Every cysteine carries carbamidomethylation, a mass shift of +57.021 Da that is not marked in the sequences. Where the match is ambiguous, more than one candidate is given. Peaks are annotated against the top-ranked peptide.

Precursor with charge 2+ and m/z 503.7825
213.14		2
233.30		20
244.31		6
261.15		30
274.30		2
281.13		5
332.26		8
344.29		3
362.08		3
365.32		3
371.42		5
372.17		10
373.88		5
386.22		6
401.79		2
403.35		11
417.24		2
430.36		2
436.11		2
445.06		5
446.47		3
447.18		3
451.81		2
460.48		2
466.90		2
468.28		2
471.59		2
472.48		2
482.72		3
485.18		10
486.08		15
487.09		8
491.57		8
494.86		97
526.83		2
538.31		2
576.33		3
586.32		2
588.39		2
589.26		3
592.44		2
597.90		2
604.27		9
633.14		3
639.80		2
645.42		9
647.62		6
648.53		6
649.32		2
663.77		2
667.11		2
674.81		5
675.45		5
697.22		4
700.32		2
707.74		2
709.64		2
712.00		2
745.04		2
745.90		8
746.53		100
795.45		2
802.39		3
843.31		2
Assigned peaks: a2 at 233.30, y2 or b2 at 261.15, y3 at 332.26, b3-H2O at 344.29, y4-NH3 at 386.22, y4 at 403.35, prec-H2O 2+ at 494.86, b5 at 604.27, y6 at 645.42, b6 at 675.45, y7 at 746.53
Plausible peptides:
#1 FITE(+14.02)VAANK	90%
Calculated mass: 1005.5495 Da
Mass error: +0.9 ppm
Explained intensity: 61%
Bond coverage: 4 of 8

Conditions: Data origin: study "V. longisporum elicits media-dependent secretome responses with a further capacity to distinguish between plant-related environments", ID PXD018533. Source species: Verticillium longisporum. Recorded for this sample: strain: Vl43; material: culture supernatant (exoproteome); medium: simulated xylem medium; time: 4 days in test medium after 4 days pre-culture. The enzyme used for digestion was trypsin. The fragmentation method was CID, and the measurements were made on LTQ Orbitrap Velos. Expect fragment mass errors of up to 0.5 m/z.